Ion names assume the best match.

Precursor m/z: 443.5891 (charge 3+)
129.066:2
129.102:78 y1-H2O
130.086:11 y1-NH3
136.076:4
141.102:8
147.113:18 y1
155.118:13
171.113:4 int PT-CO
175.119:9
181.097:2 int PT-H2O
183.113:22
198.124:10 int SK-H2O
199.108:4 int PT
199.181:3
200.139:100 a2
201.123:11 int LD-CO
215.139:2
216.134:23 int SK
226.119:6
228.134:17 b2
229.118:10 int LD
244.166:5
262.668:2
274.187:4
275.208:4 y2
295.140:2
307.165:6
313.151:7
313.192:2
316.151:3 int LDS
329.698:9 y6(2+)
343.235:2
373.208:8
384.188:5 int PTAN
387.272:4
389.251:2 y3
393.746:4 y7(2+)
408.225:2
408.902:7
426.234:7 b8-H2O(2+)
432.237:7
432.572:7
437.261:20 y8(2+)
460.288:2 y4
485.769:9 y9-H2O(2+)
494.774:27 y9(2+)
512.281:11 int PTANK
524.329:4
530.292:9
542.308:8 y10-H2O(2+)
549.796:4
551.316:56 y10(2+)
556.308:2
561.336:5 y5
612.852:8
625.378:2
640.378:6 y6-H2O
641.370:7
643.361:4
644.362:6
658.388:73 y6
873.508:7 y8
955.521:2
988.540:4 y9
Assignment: NILDSKPTANKK
Probability correct: 0.99
Modifications: none | Error: -0.4 ppm | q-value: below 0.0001 | Species: Homo sapiens | Precursor neutral mass: 1327.745 Da | Residues the ladder does not order: N1-I2

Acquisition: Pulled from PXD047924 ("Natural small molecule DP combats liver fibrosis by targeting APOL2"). Sample species: Homo sapiens. Sample conditions: strain: LX-2; material: hepatic stellate cell lysate (in vitro labeling); comparison: 10 µM DP-PT probe versus 10 µM DP-PT probe plus 50 µM DP. Digest: trypsin. Tandem mass spectra were obtained on Q Exactive by means of HCD fragmentation.